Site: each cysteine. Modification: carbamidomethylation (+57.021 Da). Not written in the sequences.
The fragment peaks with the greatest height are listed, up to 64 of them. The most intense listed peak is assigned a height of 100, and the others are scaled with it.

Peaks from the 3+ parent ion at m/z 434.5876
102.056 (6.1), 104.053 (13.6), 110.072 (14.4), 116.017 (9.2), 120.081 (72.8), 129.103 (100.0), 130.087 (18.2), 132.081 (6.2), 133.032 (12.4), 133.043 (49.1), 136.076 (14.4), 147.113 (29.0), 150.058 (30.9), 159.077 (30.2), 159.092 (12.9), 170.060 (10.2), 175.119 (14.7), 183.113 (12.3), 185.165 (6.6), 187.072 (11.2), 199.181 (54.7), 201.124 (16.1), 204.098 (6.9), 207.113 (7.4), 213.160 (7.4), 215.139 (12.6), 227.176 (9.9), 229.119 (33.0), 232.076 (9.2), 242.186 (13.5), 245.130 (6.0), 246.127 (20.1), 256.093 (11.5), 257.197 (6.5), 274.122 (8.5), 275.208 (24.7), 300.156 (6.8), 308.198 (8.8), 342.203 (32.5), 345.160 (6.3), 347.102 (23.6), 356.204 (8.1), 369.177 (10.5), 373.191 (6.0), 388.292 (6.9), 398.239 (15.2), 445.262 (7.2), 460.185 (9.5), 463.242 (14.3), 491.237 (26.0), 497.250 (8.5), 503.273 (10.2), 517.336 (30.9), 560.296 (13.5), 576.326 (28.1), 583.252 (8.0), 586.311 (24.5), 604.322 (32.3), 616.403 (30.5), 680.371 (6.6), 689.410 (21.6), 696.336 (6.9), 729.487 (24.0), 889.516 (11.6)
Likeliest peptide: no confident match
Precursor neutral mass: 1300.741 Da

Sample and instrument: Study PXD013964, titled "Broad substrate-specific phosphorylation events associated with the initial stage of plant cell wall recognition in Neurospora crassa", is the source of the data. Organism: Neurospora crassa. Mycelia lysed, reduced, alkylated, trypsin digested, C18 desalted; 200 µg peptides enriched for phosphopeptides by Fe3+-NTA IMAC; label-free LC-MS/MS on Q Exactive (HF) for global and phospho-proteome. Sample conditions: strain: FGSC 2489; genotype: wild type; medium: Vogel's salts, pre-grown on 2% sucrose; treatment: D-galacturonic acid + L-rhamnose; dose: 1 mM each; time: 2 minute. Peptides were produced with trypsin as the protease.